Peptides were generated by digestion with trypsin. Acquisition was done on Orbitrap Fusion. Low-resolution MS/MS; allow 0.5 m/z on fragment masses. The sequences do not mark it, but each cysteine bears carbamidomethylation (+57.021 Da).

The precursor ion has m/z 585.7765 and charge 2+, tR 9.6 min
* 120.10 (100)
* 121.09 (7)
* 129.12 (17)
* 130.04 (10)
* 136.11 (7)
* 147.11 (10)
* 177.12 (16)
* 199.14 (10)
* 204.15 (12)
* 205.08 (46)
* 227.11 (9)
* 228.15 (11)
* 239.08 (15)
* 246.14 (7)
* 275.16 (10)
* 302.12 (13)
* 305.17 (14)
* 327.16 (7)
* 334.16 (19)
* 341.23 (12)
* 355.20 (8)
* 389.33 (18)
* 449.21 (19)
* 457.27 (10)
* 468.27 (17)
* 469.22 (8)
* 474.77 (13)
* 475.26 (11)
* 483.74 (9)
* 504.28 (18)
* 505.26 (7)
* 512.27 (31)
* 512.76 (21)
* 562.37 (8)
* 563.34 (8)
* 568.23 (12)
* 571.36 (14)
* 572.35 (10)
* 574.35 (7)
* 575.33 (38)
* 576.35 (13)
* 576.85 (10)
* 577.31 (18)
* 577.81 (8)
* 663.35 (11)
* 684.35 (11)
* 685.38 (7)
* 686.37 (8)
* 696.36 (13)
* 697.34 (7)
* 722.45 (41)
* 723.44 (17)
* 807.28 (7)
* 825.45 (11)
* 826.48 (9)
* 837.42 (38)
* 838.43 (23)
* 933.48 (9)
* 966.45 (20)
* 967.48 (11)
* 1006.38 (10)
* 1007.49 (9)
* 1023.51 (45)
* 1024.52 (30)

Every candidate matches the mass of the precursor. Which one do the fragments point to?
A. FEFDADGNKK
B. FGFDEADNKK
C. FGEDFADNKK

C fits best. Matches (b and y ions) = 7 for A, 12 for B and 15 for C.

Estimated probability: 0.99
Ions assigned:
- y1, 147.11
- y2, 275.16
- y3, 389.33
- y4, 504.28
- y5, 575.33
- y6, 722.45
- y7, 837.42
- y8, 966.45
- y8++, 483.74
- y9, 1023.51
- y9++, 512.27
- b2, 205.08
- b3, 334.16
- b4, 449.21
- y1-H2O, 129.12
- a2, 177.12
- a5, 568.23
- b9-H2O or y9-NH3, 1006.38
- prec-H2O++, 576.85
- y4 M+1, 505.26
- y5 M+1, 576.35
- y6 M+1, 723.44
- y7 M+1, 838.43
- y8 M+1, 967.48